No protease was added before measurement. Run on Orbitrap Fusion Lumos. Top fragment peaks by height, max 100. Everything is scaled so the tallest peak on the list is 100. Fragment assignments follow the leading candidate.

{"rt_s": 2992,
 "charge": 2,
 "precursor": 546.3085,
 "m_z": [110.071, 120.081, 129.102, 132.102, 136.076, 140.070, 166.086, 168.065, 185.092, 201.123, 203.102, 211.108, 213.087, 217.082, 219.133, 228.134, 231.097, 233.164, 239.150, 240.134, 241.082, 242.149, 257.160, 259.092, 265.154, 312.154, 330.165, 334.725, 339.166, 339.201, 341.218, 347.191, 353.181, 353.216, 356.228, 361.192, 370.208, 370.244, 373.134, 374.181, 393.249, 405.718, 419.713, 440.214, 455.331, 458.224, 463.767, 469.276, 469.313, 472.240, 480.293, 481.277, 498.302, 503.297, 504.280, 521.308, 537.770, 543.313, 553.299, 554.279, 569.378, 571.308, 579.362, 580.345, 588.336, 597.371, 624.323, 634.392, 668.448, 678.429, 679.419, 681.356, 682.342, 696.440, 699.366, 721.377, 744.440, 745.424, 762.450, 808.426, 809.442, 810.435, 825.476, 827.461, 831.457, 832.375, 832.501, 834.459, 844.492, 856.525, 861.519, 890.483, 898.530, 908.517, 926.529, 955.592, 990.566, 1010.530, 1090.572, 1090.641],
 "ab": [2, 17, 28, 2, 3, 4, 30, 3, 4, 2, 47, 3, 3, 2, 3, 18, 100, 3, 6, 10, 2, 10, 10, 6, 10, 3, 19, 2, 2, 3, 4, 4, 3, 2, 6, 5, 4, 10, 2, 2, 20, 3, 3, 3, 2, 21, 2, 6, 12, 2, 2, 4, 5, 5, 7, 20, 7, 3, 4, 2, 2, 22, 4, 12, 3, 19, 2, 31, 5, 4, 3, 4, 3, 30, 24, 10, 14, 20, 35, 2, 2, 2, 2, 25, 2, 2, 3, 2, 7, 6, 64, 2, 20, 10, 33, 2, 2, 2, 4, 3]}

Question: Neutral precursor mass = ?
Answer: The expression (m/z − 1.00728) × 2 evaluates to 1090.602 Da.

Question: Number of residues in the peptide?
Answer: Residues: 9.

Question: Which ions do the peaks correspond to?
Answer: 166.086: y1 +F, 265.154: y2 +V, 393.249: y3 +K, 521.308: y4 +Q, 634.392: y5 +I, 762.450: y6 +Q, 861.519: y7 +V, 990.566: y8 +E, 231.097: b2 +TE, 330.165: b3 +V, 458.224: b4 +Q, 571.308: b5 +I, 699.366: b6 +Q, 827.461: b7 +K, 926.529: b8 +V, 463.767: b8^2+, 503.297: y4-H2O, 504.280: y4-NH3, 745.424: y6-NH3, 844.492: y7-NH3, 213.087: b2-H2O, 312.154: b3-H2O, 440.214: b4-H2O, 553.299: b5-H2O, 554.279: b5-NH3, 681.356: b6-H2O, 682.342: b6-NH3, 810.435: b7-NH3, 405.718: b7-NH3^2+, 908.517: b8-H2O, 203.102: a2, 543.313: a5, 898.530: a8, 228.134: internal-VQ, 242.149: internal-QI, 257.160: internal-QK, 341.218: internal-VQI, 356.228: internal-QKV, 370.208: internal-QIQ, 370.244: internal-IQK, 469.276: internal-VQIQ, 469.313: internal-IQKV, 498.302: internal-QIQK, 120.081: imm(F)

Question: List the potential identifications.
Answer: TEVQIQKVF (very high)

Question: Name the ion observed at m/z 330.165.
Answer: The m/z 330.165 peak is b3, meaning the first 3 residues (TEV), charge 1+.

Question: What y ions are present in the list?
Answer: y1, y2, y3, y4, y5, y6, y7 and y8.